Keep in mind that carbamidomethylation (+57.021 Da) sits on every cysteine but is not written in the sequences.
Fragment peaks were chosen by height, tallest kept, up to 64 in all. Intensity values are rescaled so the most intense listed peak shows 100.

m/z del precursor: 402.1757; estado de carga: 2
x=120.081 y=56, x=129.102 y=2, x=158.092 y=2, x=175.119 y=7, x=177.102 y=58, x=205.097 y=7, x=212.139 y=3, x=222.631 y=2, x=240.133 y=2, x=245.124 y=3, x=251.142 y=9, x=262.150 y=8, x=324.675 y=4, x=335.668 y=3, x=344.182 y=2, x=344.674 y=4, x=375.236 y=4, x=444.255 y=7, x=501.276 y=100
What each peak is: no ion series assigned
Best match: unknown
Neutral mass: 802.337 Da

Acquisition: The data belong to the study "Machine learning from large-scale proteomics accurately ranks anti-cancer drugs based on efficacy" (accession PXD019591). Species: Homo sapiens. Sample details: material: cancer cell line. Proteins were subjected to digestion with trypsin. Mass spectrometer: Q Exactive Plus.